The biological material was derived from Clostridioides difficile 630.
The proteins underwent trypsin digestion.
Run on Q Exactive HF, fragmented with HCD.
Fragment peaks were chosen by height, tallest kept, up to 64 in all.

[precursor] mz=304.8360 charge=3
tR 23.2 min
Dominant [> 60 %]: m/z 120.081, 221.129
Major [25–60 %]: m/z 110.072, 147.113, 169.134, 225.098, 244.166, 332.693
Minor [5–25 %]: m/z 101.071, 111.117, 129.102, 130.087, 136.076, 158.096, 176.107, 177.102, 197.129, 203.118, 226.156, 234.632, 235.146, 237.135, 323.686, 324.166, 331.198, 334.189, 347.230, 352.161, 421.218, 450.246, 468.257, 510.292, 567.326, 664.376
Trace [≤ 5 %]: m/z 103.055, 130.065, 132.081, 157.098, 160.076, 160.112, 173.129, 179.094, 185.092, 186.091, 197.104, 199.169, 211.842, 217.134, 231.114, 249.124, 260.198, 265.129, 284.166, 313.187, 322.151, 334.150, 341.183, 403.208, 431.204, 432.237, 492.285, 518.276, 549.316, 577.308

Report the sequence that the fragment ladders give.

A precursor at m/z 304.8360 with charge 3+ means a neutral mass of 911.486 Da.

y ions, from the C-terminus, starting at water plus a proton (19.018):
y1 147.113: +128.095 = K
y2 244.166: +97.053 = P
y3 331.198: +87.032 = S
y4 468.257: +137.059 = H
y5 567.326: +99.069 = V
y6 664.376: +97.050 = P
Interval from the last y ion to the full peptide (MH+): 248.12 = a gap (could be F + T, in either order)

Partial sequence: (248.12 Da)PVHSPK.

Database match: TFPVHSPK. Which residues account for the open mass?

TF accounts for the 248.12 gap (calc. 248.116).
Peptide mass: 911.487 Da (calculated).

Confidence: very strong
Assignments: y1+ at 147.113 | y2+ at 244.166 | y3+ at 331.198 | y4+ at 468.257 | y4++ at 234.632 | y5+ at 567.326 | y5++ at 284.166 | y6+ at 664.376 | y6++ at 332.693 | b2+ at 249.124 | y1-H2O+ at 129.102 | y1-NH3+ at 130.087 | y2-H2O+ at 226.156 | y3-H2O+ at 313.187 | y3-H2O++ at 157.098 | y4-H2O+ at 450.246 | y5-H2O+ at 549.316 | y6-H2O++ at 323.686 | b2-H2O+ at 231.114 | a2+ at 221.129 | internal-PV-CO at 169.134 | internal-SP at 185.092 | internal-HS-CO at 197.104 | internal-PV at 197.129 | internal-HS at 225.098 | internal-VH at 237.135 | internal-HSP at 322.151 | internal-VHS at 324.166 | internal-PVH at 334.189 | internal-PVHS at 421.218 | internal-PVHSP at 518.276 | imm H at 110.072 | imm F at 120.081